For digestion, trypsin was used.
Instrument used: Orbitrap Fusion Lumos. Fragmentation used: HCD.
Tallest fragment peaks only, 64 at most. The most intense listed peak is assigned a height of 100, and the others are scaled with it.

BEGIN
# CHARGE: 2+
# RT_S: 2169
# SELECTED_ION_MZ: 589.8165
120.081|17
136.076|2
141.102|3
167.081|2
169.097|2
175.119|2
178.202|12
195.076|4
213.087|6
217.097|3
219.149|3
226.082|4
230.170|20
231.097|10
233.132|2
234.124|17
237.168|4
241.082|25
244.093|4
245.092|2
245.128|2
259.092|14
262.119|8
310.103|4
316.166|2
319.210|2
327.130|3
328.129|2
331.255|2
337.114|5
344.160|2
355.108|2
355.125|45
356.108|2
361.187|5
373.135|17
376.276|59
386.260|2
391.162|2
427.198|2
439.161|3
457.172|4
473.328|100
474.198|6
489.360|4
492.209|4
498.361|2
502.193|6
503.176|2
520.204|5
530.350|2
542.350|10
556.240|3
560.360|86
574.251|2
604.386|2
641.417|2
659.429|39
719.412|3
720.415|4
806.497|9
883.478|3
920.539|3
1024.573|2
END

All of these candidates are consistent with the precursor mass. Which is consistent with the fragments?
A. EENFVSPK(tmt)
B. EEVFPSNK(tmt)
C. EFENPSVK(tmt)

Option: A; peptide: EENFVSPK(tmt). Count of matched b and y ions: 9 for A, 3 for B and 3 for C.

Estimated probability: 0.99
Assignments: 120.081 (immonium F), 226.082 (int(EN-H2O)), 230.170 (cleaved tag), 231.097 (a2), 234.124 (int(NF-CO)), 241.082 (b2-H2O), 244.093 (int(EN)), 259.092 (b2), 262.119 (int(NF)), 355.125 (b3-H2O), 356.108 (b3-NH3), 361.187 (int(NFV)), 373.135 (b3), 376.276 (y1), 391.162 (int(ENF)), 473.328 (y2), 492.209 (a4), 502.193 (b4-H2O), 503.176 (b4-NH3), 520.204 (b4), 542.350 (y3-H2O), 560.360 (y3), 641.417 (y4-H2O), 659.429 (y4), 806.497 (y5), 920.539 (y6)